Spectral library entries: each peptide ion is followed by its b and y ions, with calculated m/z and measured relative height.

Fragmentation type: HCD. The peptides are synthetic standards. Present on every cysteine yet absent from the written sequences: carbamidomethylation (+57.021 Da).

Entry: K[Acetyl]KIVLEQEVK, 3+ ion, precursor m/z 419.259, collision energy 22
147.11 / 11 <y1+> | 246.18 / 18 <y2+> | 252.14 / 5 <y4++>
256.18 / 8 <b4++> | 312.73 / 22 <b5++> | 316.67 / 6 <y5++>
373.21 / 22 <y6++> | 375.22 / 11 <y3+> | 377.25 / 24 <b6++>
412.29 / 20 <b3+> | 441.28 / 8 <b7++> | 503.28 / 55 <y4+>
505.80 / 13 <b8++> | 511.36 / 81 <b4+> | 543.33 / 3 <y9++>
624.44 / 27 <b5+> | 632.33 / 100 <y5+> | 745.41 / 35 <y6+>
753.49 / 7 <b6+> | 1010.59 / 2 <b8+>

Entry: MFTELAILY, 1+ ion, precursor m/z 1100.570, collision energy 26
279.12 / 2 <b2+> | 295.17 / 2 <y2+> | 380.16 / 3 <b3+>
509.21 / 11 <b4+> | 592.37 / 1 <y5+> | 622.29 / 19 <b5+>
693.33 / 100 <b6+> | 806.41 / 69 <b7+> | 919.50 / 19 <b8+>

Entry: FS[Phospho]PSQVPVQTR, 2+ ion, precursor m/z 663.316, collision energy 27
175.12 / 2 <y1+> | 276.17 / 3 <y2+> | 315.07 / 6 <b2+>
404.23 / 3 <y3+> | 503.29 / 2 <y4+> | 506.28 / 27 <y9++>
589.78 / 1 <y10++> | 600.35 / 100 <y5+> | 627.22 / 1 <b5+>
699.41 / 25 <y6+> | 726.29 / 2 <b6+> | 827.47 / 10 <y7+>
914.51 / 17 <y8+> | 1011.56 / 13 <y9+>

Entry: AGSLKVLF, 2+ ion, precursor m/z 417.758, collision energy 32
129.07 / 31 <b2+> | 166.09 / 100 <y1+> | 216.10 / 12 <b3+>
279.17 / 18 <y2+> | 329.18 / 10 <b4+> | 378.24 / 2 <y3+>
457.28 / 11 <b5+> | 506.33 / 27 <y4+> | 556.35 / 49 <b6+>
619.42 / 10 <y5+> | 669.43 / 18 <b7+> | 706.45 / 7 <y6+>
763.47 / 10 <y7+>

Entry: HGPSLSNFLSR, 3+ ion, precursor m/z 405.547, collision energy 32
175.12 / 32 <y1+> | 188.12 / 1 <y3++> | 195.09 / 32 <b2+>
261.66 / 3 <y4++> | 262.15 / 100 <y2+> | 290.15 / 3 <b6++>
375.24 / 98 <y3+> | 379.17 / 68 <b4+> | 462.25 / 2 <y8++>
492.26 / 44 <b5+> | 522.30 / 57 <y4+> | 579.29 / 11 <b6+>
636.35 / 35 <y5+> | 693.33 / 23 <b7+> | 723.38 / 17 <y6+>
840.40 / 3 <b8+>

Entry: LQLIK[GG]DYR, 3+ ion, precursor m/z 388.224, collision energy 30
175.12 / 11 <y1+> | 242.15 / 47 <b2+> | 338.18 / 100 <y2+>
348.18 / 5 <y4++> | 355.23 / 17 <b3+> | 404.72 / 9 <y5++>
453.21 / 44 <y3+> | 461.26 / 3 <y6++> | 468.32 / 1 <b4+>
695.35 / 34 <y4+> | 808.43 / 13 <y5+>

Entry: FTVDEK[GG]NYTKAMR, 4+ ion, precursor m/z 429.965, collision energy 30
175.12 / 16 <y1+> | 249.12 / 26 <b2+> | 253.15 / 5 <y4++>
303.67 / 5 <y5++> | 306.16 / 11 <y2+> | 377.20 / 44 <y3+>
385.20 / 10 <y6++> | 442.23 / 25 <y7++> | 457.22 / 4 <y10+++>
463.22 / 7 <b4+> | 471.23 / 13 <b11+++> | 490.25 / 9 <y11+++>
505.29 / 28 <y4+> | 523.93 / 2 <y12+++> | 563.30 / 27 <y8++>
592.26 / 2 <b5+> | 606.34 / 32 <y5+> | 627.82 / 21 <y9++>
685.33 / 100 <y10++> | 706.35 / 11 <b11++> | 734.86 / 5 <y11++>
769.40 / 18 <y6+> | 883.45 / 30 <y7+> | 1125.58 / 2 <y8+>

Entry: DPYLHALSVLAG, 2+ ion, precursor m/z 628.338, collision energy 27
147.08 / 89 <y2+> | 213.09 / 4 <b2+> | 260.16 / 32 <y3+>
376.15 / 4 <b3+> | 449.23 / 18 <b8++> | 498.76 / 53 <b9++>
555.30 / 66 <b10++> | 590.82 / 24 <b11++> | 626.29 / 9 <b5+>
697.33 / 19 <b6+> | 767.44 / 3 <y8+> | 810.41 / 38 <b7+>
897.45 / 47 <b8+> | 996.51 / 100 <b9+> | 1109.60 / 88 <b10+>

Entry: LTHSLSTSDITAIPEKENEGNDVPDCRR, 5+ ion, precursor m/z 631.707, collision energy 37
175.12 / 32 <y1+> | 215.14 / 11 <b2+> | 235.11 / 2 <y5+++>
246.13 / 48 <y3++> | 303.64 / 3 <y4++> | 320.18 / 3 <b6++>
352.17 / 19 <y5++> | 352.20 / 9 <b3+> | 401.70 / 100 <y6++>
439.23 / 25 <b4+> | 459.22 / 2 <y7++> | 471.73 / 16 <b9++>
491.25 / 35 <y3+> | 530.24 / 13 <y13+++> | 544.75 / 28 <y9++>
552.31 / 20 <b5+> | 573.26 / 2 <y14+++> | 578.80 / 4 <b11++>
605.61 / 87 <y15+++> | 606.28 / 47 <y4+> | 639.35 / 15 <b6+>
643.30 / 8 <y16+++> | 666.29 / 33 <y11++> | 703.33 / 11 <y5+>
730.81 / 43 <y12++> | 738.36 / 3 <y19+++> | 740.39 / 7 <b7+>
794.86 / 63 <y13++> | 802.40 / 18 <y6+> | 827.43 / 5 <b8+>
859.38 / 34 <y14++> | 907.91 / 86 <y15++> | 942.45 / 56 <b9+>
964.45 / 6 <y16++> | 1050.49 / 3 <y18++> | 1055.54 / 5 <b10+>
1088.49 / 2 <y9+>